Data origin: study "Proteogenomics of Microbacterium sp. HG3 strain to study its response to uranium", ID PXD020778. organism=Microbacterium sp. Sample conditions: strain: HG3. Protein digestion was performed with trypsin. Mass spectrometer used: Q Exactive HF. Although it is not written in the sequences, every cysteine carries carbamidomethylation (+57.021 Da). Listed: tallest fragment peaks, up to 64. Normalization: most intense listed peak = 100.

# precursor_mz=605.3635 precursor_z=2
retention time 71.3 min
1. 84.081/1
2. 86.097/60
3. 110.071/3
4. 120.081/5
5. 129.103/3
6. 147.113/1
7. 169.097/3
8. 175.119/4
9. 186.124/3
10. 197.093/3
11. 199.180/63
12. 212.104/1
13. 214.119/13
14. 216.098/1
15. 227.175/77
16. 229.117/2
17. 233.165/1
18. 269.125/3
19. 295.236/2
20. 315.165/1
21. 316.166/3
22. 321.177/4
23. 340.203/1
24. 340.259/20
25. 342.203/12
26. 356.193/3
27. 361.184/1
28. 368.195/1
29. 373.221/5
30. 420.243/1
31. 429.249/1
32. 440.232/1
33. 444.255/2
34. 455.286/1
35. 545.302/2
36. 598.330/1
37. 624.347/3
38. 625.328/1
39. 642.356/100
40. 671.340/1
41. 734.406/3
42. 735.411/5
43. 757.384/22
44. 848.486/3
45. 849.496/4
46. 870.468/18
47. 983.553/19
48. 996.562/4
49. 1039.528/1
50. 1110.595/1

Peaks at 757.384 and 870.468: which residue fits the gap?
Subtraction gives 113.084, which matches the residue mass of leucine or isoleucine (L/I) (113.084).

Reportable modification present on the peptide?
The answer is no.

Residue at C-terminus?
That is arginine (R).

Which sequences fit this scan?
LLLLDPTAPTR
Confidence in the match: almost certain, 99%

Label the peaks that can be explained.
y6	642.356
b2	227.175
a2	199.180
imm. L/I	86.097
y7	757.384
b3	340.259
y9	983.553
y8	870.468
int. LLD	342.203
y3	373.221
y1	175.119
y3-NH3	356.193
y6-H2O	624.347
int. AP	169.097
int. LD	229.117
y5	545.302
y4	444.255
int. LLLD	455.286
y6-NH3	625.328

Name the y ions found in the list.
y1, y3, y4, y5, y6, y7, y8 and y9.

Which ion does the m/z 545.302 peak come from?
The ion y5 gives the peak at m/z 545.302; it corresponds to the last 5 residues (TAPTR), charge 1+.

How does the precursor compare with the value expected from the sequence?
Theoretical m/z = 605.3637, thus error = -0.4 ppm.